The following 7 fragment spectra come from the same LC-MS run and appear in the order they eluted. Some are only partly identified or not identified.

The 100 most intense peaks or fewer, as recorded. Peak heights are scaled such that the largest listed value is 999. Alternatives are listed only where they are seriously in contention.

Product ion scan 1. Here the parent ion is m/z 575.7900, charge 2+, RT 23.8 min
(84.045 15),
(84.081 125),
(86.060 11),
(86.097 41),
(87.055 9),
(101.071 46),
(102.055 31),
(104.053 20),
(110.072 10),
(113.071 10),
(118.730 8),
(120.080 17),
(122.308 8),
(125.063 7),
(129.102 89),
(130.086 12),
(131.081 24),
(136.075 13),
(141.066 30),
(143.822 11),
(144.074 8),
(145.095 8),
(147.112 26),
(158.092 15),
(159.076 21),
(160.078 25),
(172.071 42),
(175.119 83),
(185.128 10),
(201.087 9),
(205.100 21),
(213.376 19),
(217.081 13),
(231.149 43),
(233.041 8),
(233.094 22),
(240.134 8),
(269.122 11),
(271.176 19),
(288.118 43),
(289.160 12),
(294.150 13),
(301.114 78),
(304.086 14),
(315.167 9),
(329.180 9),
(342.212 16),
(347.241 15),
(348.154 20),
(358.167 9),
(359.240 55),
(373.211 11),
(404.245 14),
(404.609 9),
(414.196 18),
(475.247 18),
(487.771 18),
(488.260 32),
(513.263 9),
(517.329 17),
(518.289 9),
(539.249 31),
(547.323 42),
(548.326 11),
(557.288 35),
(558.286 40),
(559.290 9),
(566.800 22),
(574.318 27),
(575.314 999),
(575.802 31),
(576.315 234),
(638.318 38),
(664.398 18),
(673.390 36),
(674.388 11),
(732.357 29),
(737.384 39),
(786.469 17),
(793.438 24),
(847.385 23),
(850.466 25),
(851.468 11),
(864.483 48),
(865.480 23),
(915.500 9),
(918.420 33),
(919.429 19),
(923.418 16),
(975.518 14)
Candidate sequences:
1. NGEIVVGSTM[Oxidation]K - 0.99
Elemental formula: C47H83N13O18S
Precursor mass error: -3.9 ppm
Cleavages seen: 7 of 10
Identified fragments: 84.045: E-H2O immonium; 84.081: K-NH3 immonium; 86.097: L/I immonium; 87.055: a1; 102.055: E immonium; 104.053: M immonium; 129.102: y1-H2O; 130.086: y1-NH3; 144.074: a2; 147.112: y1; 172.071: b2; 294.150: y2; 301.114: b3; 414.196: b4; 475.247: y5-CH4SO; 513.263: b5; 539.249: y5; 574.318: y6-CH4SO; 638.318: y6; 673.390: y7-CH4SO; 674.388: y7-CH4SO iso1; 737.384: y7; 786.469: y8-CH4SO; 850.466: y8; 851.468: y8 iso1

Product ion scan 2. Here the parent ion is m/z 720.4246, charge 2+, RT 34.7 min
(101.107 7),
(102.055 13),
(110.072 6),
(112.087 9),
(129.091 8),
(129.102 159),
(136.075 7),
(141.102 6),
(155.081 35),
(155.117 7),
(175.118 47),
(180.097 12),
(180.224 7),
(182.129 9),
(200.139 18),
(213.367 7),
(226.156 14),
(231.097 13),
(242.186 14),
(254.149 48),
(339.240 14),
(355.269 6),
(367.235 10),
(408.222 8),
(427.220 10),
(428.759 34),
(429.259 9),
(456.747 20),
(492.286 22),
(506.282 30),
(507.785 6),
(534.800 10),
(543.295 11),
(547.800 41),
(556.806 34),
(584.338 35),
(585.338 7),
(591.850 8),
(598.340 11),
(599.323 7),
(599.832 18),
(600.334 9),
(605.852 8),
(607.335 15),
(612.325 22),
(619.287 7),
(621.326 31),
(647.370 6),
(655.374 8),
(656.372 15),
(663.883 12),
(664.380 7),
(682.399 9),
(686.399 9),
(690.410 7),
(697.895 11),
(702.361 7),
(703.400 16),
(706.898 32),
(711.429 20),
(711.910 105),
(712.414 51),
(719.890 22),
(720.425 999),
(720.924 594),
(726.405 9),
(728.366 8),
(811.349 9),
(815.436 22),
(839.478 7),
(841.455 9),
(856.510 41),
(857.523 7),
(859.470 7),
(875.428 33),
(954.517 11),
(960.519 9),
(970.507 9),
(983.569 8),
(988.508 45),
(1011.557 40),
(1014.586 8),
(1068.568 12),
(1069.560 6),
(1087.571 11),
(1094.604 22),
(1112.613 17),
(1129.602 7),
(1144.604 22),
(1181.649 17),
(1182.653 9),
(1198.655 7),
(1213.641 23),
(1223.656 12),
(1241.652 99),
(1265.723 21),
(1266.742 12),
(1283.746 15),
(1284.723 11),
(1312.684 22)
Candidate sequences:
1. IKLNDLQGNLRR - 0.90
Elemental formula: C61H110N22O18
Precursor mass error: -1.5 ppm
Cleavages seen: 5 of 11
Identified fragments: 101.107: K immonium; 112.087: R-NH3 immonium; 175.118: y1; 242.186: b2; 355.269: b3; 428.759: y7^2; 429.259: y7^2 iso1; 543.295: y9^2; 584.338: b5; 585.338: b5 iso1; 598.340: y5-NH3; 599.832: y10^2; 600.334: y10^2 iso1; 655.374: y11-NH3^2; 663.883: y11^2; 664.380: y11^2 iso1; 711.429: precursor-H2O^2; 711.910: precursor-NH3^2; 712.414: precursor-NH3^2 iso1; 720.425: precursor^2; 720.924: precursor^2 iso1; 726.405: y6-NH3; 839.478: y7-NH3; 856.510: y7; 954.517: y8-NH3; 1181.649: y10-NH3; 1182.653: y10-NH3 iso1; 1198.655: y10; 1265.723: b11

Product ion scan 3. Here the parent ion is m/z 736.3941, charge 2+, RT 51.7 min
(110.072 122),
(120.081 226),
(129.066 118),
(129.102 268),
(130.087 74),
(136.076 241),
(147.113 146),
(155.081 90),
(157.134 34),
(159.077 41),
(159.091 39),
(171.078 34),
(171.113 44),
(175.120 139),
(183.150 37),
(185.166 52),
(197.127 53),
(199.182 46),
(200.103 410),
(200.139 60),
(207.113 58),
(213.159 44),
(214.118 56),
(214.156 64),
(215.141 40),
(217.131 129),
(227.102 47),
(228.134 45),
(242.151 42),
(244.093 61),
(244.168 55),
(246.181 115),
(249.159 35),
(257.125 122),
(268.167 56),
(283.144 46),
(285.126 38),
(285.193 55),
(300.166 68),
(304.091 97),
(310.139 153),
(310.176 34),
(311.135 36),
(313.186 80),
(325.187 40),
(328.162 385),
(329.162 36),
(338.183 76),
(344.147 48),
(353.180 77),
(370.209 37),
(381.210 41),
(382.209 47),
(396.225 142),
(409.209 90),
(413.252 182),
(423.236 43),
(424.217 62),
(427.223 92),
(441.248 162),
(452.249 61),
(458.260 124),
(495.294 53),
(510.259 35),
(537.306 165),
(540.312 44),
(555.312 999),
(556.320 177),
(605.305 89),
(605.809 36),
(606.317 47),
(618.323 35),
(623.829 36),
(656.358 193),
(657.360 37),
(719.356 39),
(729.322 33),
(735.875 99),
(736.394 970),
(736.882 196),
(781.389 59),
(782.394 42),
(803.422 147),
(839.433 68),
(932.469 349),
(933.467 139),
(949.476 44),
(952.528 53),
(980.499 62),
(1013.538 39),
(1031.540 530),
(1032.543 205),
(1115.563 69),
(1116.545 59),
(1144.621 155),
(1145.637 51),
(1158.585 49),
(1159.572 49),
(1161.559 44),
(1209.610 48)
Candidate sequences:
1. AGAQIVEFTPPDVK - 0.99
Elemental formula: C67H106N16O21
Precursor mass error: +1.2 ppm
Cleavages seen: 11 of 13
Identified fragments: 120.081: F immonium; 129.066: b2; 129.102: y1-H2O; 130.087: y1-NH3; 147.113: y1; 185.166: internal IV-CO; 200.103: b3; 213.159: internal IV; 214.156: internal QI-CO; 242.151: internal QI; 246.181: y2; 257.125: internal GAQ; 300.166: a4; 310.139: internal PPD; 311.135: b4-NH3; 313.186: internal AQI; 328.162: b4; 329.162: b4 iso1; 370.209: internal GAQI; 409.209: internal PPDV; 413.252: a5; 423.236: b5-H2O; 424.217: b5-NH3; 441.248: b5; 458.260: y4; 537.306: y5-H2O; 540.312: b6; 555.312: y5; 556.320: y5 iso1; 656.358: y6; 657.360: y6 iso1; 736.394: precursor^2; 803.422: y7; 932.469: y8; 933.467: y8 iso1; 1013.538: y9-H2O; 1031.540: y9; 1032.543: y9 iso1; 1144.621: y10

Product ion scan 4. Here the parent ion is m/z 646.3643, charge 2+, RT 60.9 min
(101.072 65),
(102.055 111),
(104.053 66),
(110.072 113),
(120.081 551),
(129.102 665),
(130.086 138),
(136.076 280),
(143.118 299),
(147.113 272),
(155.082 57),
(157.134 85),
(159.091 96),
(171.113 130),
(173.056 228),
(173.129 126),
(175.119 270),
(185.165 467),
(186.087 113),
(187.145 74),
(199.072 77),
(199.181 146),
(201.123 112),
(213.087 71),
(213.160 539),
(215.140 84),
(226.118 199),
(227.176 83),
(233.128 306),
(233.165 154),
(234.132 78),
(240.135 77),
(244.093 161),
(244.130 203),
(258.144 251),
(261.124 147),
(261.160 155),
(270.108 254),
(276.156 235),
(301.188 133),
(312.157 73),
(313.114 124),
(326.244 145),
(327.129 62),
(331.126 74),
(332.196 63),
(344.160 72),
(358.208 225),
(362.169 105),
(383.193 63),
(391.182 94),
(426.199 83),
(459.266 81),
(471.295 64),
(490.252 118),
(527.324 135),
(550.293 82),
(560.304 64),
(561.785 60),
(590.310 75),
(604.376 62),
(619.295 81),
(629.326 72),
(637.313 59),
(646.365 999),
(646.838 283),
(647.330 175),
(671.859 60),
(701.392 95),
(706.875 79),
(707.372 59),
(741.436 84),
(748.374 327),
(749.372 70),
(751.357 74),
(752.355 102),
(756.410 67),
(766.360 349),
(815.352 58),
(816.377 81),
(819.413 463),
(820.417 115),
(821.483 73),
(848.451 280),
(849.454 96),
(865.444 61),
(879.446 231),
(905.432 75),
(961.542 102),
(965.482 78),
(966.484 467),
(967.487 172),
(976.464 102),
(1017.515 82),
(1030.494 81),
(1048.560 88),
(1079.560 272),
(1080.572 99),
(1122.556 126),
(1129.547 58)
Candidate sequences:
1. LVLFATGMGNIR - 0.99
Elemental formula: C58H98N16O15S
Precursor mass error: +1.7 ppm
Cleavages seen: 7 of 11
Identified fragments: 104.053: M immonium; 120.081: F immonium; 175.119: y1; 185.165: a2; 213.160: b2; 326.244: b3; 332.196: internal LFA; 459.266: y4; 590.310: y5; 646.365: precursor^2; 748.374: y7; 749.372: y7 iso1; 819.413: y8; 820.417: y8 iso1; 966.484: y9; 967.487: y9 iso1; 1079.560: y10; 1080.572: y10 iso1

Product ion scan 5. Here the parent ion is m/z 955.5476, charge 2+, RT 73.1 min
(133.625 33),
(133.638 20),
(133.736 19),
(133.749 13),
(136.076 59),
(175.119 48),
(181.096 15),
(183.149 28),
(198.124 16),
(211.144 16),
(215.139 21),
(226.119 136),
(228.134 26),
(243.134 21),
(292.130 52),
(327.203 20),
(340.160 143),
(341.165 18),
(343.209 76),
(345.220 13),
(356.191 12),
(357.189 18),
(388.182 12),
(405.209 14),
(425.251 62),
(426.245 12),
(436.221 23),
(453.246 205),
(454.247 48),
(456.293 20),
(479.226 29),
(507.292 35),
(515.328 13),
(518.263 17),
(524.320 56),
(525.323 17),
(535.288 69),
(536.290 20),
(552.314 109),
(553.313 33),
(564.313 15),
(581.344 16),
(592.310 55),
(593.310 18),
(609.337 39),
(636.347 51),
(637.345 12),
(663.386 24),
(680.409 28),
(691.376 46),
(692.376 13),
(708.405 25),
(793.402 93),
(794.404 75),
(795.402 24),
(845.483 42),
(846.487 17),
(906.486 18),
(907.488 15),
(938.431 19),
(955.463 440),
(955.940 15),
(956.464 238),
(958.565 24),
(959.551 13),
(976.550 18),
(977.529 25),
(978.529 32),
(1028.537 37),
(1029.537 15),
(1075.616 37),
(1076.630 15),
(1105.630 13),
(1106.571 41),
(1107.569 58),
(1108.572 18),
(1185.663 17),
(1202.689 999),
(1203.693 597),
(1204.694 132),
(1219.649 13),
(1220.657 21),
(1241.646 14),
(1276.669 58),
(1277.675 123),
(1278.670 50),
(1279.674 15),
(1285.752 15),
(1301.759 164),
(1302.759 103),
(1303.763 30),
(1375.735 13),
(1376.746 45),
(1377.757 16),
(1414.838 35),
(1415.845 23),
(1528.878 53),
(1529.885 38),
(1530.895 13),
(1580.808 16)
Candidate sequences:
1. GVPQNLVPFITQTGIGLR - 0.99
Elemental formula: C87H144N24O24
Precursor mass error: +1.1 ppm
Cleavages seen: 10 of 17
Identified fragments: 175.119: y1; 198.124: internal PQ-CO; 215.139: internal IT; 226.119: internal PQ; 228.134: internal NL; 327.203: internal NLV; 340.160: internal PQN; 341.165: internal PQN iso1; 345.220: y3; 356.191: internal QNL; 388.182: internal TQTG; 453.246: internal PQNL; 454.247: internal PQNL iso1; 479.226: b5-NH3; 515.328: y5; 552.314: internal PQNLV; 553.313: internal PQNLV iso1; 592.310: b6-NH3; 593.310: b6-NH3 iso1; 609.337: b6; 680.409: a7; 691.376: b7-NH3; 692.376: b7-NH3 iso1; 708.405: b7; 845.483: y8; 846.487: y8 iso1; 958.565: y9; 1105.630: y10; 1185.663: y11-NH3; 1202.689: y11; 1203.693: y11 iso1; 1204.694: y11 iso2; 1277.675: b12-NH3; 1278.670: b12-NH3 iso1; 1279.674: b12-NH3 iso2; 1301.759: y12; 1302.759: y12 iso1; 1303.763: y12 iso2; 1414.838: y13; 1415.845: y13 iso1; 1528.878: y14; 1529.885: y14 iso1; 1530.895: y14 iso2

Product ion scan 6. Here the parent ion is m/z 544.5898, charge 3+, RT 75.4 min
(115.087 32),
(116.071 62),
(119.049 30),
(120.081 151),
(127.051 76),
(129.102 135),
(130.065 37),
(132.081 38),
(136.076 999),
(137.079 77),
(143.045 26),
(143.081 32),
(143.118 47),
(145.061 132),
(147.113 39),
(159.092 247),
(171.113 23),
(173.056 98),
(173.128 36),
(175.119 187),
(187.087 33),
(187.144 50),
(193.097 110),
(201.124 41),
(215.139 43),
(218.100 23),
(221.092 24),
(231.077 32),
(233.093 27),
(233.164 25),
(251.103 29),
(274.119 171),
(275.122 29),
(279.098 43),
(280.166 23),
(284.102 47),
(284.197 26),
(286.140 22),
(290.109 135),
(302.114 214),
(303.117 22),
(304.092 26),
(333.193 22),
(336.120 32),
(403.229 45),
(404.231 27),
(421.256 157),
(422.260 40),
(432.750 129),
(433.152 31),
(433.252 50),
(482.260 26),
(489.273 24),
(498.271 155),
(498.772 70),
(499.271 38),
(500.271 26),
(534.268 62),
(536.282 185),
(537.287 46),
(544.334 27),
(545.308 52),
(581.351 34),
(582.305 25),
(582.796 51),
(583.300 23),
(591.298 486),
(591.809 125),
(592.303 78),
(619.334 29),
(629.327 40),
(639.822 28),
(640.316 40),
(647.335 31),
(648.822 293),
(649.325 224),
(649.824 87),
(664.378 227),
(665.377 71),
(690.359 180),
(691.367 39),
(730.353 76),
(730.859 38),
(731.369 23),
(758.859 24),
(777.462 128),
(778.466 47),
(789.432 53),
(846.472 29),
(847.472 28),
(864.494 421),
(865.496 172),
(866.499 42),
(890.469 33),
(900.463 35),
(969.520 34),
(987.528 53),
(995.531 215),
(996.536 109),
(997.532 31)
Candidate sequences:
1. DGYDWMSLKDFVR - 0.99
Elemental formula: C74H106N18O22S
Precursor mass error: +1.6 ppm
Cleavages seen: 10 of 12
Identified fragments: 120.081: F immonium; 136.076: Y immonium; 137.079: Y immonium iso1; 145.061: a2; 159.092: W immonium; 173.056: b2; 173.128: internal SL-CO; 175.119: y1; 193.097: internal GY-CO; 201.124: internal SL; 221.092: internal GY; 251.103: internal YD-CO; 274.119: internal DW-CO; 275.122: internal DW-CO iso1; 279.098: internal YD; 302.114: internal DW; 303.117: internal DW iso1; 336.120: b3; 421.256: y3; 422.260: y3 iso1; 432.750: y7^2; 433.152: internal DWM; 433.252: y7^2 iso1; 498.271: y8^2; 498.772: y8^2 iso1; 499.271: y8^2 iso2; 536.282: y4; 537.287: y4 iso1; 582.305: y9-H2O^2; 582.796: y9-NH3^2; 583.300: y9-NH3^2 iso1; 639.822: y10-H2O^2; 640.316: y10-NH3^2; 648.822: y10^2; 649.325: y10^2 iso1; 649.824: y10^2 iso2; 664.378: y5; 665.377: y5 iso1; 730.353: y11^2; 730.859: y11^2 iso1; 758.859: y12^2; 777.462: y6; 778.466: y6 iso1; 864.494: y7; 865.496: y7 iso1; 866.499: y7 iso2; 995.531: y8; 996.536: y8 iso1; 997.532: y8 iso2

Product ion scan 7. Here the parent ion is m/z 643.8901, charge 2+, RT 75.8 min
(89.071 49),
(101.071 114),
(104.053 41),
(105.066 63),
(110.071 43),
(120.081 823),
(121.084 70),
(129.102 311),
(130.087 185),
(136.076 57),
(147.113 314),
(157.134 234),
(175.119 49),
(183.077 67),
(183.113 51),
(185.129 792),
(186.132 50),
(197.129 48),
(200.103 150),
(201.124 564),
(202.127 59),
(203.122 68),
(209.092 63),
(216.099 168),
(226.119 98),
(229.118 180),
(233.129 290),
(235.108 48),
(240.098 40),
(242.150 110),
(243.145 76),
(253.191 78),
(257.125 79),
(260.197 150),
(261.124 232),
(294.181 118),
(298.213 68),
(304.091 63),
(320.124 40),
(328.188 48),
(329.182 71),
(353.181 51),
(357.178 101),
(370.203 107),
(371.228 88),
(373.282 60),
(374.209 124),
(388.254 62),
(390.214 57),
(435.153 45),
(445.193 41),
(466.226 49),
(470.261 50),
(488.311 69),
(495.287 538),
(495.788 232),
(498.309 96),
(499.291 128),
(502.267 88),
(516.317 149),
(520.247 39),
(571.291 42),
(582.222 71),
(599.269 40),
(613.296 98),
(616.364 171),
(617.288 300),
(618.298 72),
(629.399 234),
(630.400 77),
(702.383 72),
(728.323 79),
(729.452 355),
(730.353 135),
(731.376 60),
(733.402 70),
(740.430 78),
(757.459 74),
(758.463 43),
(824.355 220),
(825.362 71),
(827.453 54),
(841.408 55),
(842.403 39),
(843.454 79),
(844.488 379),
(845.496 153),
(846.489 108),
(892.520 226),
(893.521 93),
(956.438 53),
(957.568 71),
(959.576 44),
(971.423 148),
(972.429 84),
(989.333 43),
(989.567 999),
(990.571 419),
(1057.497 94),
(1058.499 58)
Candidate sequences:
1. IAIPYIQDILK - 0.50
2. LAIPYIQDILK - 0.50
Mass alone cannot separate the I and L versions.
Identified fragments (top candidate): 101.071: Q immonium; 129.102: y1-H2O; 130.087: y1-NH3; 136.076: Y immonium; 147.113: y1; 157.134: a2; 185.129: b2; 186.132: b2 iso1; 260.197: y2; 298.213: b3; 357.178: internal IQD; 373.282: y3; 374.209: internal IPY; 470.261: internal IQDI; 488.311: y4; 495.287: y8^2; 495.788: y8^2 iso1; 502.267: internal PYIQ; 616.364: y5; 729.452: y6; 892.520: y7; 893.521: y7 iso1; 989.567: y8; 990.571: y8 iso1
Probable co-eluting peptide: NKFGFDDFLSQIQQIK [z=3] - 243.145: b2; 388.254: y3; 390.214: b3; 516.317: y4; 629.399: y5; 757.459: y6; 824.355: b7; 844.488: y7; 957.568: y8; 971.423: b8

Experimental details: Material from Maribacter sp. MAR_2009_72 was analysed. The study asks how particle-associated Maribacter strains degrade laminarin without a canonical polysaccharide utilization locus. Maribacter sp. MAR_2009_72 was grown on limiting casamino acids alone or with added laminarin, glucose or galactose, in triplicate cultures, and whole-cell proteomes were compared. For digestion, trypsin was used. Acquisition details: instrument Q Exactive HF, fragmentation HCD.